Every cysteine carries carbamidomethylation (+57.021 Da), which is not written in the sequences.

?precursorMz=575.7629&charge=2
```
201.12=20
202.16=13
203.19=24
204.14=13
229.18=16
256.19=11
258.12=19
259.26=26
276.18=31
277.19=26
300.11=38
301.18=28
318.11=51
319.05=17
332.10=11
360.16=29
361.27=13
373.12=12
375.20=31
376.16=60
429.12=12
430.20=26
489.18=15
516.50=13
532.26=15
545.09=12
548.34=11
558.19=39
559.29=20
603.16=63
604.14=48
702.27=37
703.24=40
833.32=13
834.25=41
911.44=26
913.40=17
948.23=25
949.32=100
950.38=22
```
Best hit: TTDMVNEGQR [0.99]
Modified residues: none | Monoisotopic mass: 1149.5084 Da | Precursor mass error: +2.4 ppm | Intensity explained: 28% | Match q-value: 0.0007 | Taxon: Bacillus subtilis | Precursor neutral mass: 1149.511 Da
Interpreted peaks: b2 (203.19); b3-H2O (300.11); b3 (318.11); y3 (360.16); y4 (489.18); b5 (548.34); y5 (603.16); y6 (702.27); y7 (833.32); y8 (948.23)

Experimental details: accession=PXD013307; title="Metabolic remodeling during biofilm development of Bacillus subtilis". The sample material stems from Bacillus subtilis subsp. subtilis NCIB 3610 = ATCC 6051 = DSM 10. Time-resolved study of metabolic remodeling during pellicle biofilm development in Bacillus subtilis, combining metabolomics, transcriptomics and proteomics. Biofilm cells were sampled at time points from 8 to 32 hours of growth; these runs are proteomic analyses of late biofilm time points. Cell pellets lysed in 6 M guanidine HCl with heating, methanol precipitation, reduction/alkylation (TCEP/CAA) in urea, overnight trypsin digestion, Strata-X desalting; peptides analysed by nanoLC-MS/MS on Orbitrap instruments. Experimental condition: strain: NCIB 3610; material: pellicle biofilm cells; time: 28 h. The peptides come from proteins digested with trypsin. The spectra were recorded with HCD fragmentation. Fragment masses are of low resolution, good to about 0.5 m/z.